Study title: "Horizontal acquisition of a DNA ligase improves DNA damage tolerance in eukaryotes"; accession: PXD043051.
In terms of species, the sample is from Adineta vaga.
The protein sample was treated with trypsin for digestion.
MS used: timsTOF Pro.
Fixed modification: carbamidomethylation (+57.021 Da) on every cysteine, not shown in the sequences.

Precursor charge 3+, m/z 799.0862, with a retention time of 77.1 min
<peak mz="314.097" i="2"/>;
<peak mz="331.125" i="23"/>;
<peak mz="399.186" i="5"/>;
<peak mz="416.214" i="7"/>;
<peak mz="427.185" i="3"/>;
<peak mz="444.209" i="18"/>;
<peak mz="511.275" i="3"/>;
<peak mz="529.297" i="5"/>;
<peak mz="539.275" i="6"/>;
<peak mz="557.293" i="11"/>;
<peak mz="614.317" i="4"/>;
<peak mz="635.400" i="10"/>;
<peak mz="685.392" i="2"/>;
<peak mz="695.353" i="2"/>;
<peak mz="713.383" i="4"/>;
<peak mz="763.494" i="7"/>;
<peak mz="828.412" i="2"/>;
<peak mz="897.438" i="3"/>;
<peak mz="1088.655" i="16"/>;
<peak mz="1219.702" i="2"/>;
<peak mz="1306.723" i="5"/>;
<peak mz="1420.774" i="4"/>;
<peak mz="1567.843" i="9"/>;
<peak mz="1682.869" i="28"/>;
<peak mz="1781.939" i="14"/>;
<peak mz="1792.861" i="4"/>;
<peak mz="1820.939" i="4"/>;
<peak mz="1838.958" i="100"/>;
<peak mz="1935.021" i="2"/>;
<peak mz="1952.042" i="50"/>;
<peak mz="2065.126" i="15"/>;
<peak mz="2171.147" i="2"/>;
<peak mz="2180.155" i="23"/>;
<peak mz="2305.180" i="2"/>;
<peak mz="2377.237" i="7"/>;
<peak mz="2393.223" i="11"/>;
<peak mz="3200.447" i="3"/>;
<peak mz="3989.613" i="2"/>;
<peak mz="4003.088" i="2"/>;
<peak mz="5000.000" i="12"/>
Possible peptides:
1) TNDLLGVDFNSMPLDKPILHR: very high
Modifications: none
Elemental formula: C106H171N29O32S
Calculated mass: 2394.2366 Da
Explained intensity: 86%
Identified fragments: 635.400 -> y5 | 763.494 -> y6 | 1088.655 -> y9 | 1219.702 -> y10 | 1306.723 -> y11 | 1420.774 -> y12 | 1567.843 -> y13 | 1682.869 -> y14 | 1781.939 -> y15 | 1838.958 -> y16 | 1952.042 -> y17 | 2065.126 -> y18 | 2180.155 -> y19 | 331.125 -> b3 | 444.209 -> b4 | 557.293 -> b5 | 614.317 -> b6 | 713.383 -> b7 | 828.412 -> b8 | 1820.939 -> y16-H2O | 1935.021 -> y17-NH3 | 314.097 -> b3-NH3 | 427.185 -> b4-NH3 | 416.214 -> a4 | 529.297 -> a5 | 685.392 -> a7